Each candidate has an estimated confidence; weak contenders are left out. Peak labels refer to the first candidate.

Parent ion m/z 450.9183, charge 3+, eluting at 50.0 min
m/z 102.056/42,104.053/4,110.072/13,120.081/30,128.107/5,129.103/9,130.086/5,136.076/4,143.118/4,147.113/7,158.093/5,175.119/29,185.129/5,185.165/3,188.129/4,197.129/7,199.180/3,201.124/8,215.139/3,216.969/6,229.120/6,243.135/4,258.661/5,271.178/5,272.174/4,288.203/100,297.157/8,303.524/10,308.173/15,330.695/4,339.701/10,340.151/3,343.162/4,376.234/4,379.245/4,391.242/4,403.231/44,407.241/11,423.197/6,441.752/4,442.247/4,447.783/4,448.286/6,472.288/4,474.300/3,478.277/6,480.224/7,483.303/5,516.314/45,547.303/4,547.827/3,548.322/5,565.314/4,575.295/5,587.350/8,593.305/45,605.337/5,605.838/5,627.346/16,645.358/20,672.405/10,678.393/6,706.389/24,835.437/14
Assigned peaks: 175.119 [y1 +R]; 288.203 [y2 +L]; 403.231 [y3 +D]; 516.314 [y4 +L]; 258.661 [y4²⁺]; 645.358 [y5 +E]; 308.173 [b3 +LGH]; 407.241 [b4 +V]; 478.277 [b5 +A]; 593.305 [b6 +D]; 297.157 [b6²⁺]; 706.389 [b7 +L]; 835.437 [b8 +E]; 158.093 [y1-NH3]; 271.178 [y2-NH3]; 627.346 [y5-H2O]; 575.295 [b6-H2O]; 143.118 [a2]; 379.245 [a4]; 565.314 [a6]; 678.393 [a7]; 201.124 [int(DL-CO)]; 215.139 [int(LE-CO)]; 229.120 [int(DL)]; 243.135 [int(LE)]; 423.197 [int(HVAD)]; 102.056 [imm E]; 110.072 [imm H]
Likeliest peptide: LGHVADLELDLR (prob. 99%)
Modifications: none
Molecular formula: C59H99N17O19
Precursor error: +2.0 ppm
Cleavages seen: 9 of 11
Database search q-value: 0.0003
Neutral mass: 1349.733 Da
Order taken from the database: L1-H3

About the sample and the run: Species: Cohnella sp. The sample: strain: 56 VKM B-36720; genome: JAZDQE000000000; material: culture supernatant (secretome); extract: in-gel tryptic digest. The proteins had been digested by trypsin. Acquired on Q Exactive HF with HCD.